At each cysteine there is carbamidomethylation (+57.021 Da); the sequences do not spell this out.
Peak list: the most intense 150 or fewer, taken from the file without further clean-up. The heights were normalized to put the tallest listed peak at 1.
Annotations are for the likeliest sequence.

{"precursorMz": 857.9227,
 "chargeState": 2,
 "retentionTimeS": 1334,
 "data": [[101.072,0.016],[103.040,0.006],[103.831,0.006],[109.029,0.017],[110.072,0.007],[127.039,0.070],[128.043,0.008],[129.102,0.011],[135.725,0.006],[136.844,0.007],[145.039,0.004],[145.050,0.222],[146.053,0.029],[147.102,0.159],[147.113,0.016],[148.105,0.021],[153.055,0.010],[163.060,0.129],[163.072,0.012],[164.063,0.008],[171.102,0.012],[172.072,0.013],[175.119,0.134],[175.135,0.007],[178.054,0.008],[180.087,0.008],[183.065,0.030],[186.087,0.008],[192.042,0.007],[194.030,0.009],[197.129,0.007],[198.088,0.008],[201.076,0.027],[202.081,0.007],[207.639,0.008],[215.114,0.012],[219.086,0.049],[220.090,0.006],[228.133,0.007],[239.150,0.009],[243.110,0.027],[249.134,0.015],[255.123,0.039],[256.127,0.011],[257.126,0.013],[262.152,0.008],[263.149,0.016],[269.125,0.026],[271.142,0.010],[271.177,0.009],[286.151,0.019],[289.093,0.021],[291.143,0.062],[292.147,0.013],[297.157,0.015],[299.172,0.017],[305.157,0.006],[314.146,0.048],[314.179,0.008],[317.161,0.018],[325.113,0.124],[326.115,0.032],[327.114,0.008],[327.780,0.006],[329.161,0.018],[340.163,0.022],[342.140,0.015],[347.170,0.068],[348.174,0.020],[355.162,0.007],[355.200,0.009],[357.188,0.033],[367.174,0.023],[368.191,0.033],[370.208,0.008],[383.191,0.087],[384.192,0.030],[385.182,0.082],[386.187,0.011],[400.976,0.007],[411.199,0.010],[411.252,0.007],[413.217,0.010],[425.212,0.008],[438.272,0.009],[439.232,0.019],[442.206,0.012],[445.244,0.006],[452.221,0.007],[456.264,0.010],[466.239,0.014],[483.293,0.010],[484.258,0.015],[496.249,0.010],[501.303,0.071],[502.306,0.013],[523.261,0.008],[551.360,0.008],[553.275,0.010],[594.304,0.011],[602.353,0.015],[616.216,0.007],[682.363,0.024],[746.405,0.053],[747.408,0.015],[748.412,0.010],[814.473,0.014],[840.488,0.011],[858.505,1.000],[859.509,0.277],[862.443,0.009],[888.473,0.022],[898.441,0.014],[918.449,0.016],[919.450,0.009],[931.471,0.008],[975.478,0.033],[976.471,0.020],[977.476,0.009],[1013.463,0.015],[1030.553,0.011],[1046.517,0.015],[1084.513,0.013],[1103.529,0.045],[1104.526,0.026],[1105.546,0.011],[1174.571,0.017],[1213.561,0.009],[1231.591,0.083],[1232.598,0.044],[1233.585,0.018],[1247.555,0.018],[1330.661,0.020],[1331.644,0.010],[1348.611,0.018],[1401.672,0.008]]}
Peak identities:
  147.113 y_1 +K
  501.303 y_5
  602.353 y_6 +T
  746.405 y_8 +GS
  918.449 y_10 +GN[Deamidated]
  975.478 y_11 +G
  1046.517 y_12 +A
  1103.529 y_13 +G
  1174.571 y_14 +A
  1231.591 y_15 +G
  1330.661 y_16 +V
  1401.672 y_17 +A
  172.072 b_3 +GGG
  243.110 b_4 +A
  314.146 b_5 +A
  385.182 b_6 +A
  484.258 b_7 +V
  129.102 y_1-H2O
  483.293 y_5-H2O
  1213.561 y_15-H2O
  367.174 b_6-H2O
  466.239 b_7-H2O
  523.261 b_8-H2O
  594.304 b_9-H2O
  215.114 a_4
  286.151 a_5
  357.188 a_6
  186.087 internal-GGA
  228.133 internal-AVG
  256.127 internal-PTG
  257.126 internal-GGAA
  271.142 internal-GAAA
  299.172 internal-AAVG
  355.200 internal-PTGV
  386.187 b_6 iso1
  502.306 y_5 iso1
  747.408 y_8 iso1
  748.412 y_8 iso2
  919.450 y_10 iso1
  1104.526 y_13 iso1
  1232.598 y_15 iso1
First choice: GGGAAAVGAGAGGN[Deamidated]GSTPTGVK (very strong, 98%)
Chemical formula: C69H115N23O28; Explained intensity: 21%; Bond coverage: 14 of 21; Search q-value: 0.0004; From protein: EF-hand domain-containing protein (CHLRE_16g652400v5, A0A2K3CSY2); Position in protein: 393-414; Species: Chlamydomonas reinhardtii; Residues the ladder does not order: G13-N14, G15-S16, P18-V21

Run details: The sample originates from Chlamydomonas reinhardtii. Experimental condition: strain: 21gr (CC-1690, mt+); genotype: wild type; material: cilia. Protease for the digest: trypsin. Spectra were acquired by HCD fragmentation; the instrument was Q Exactive HF.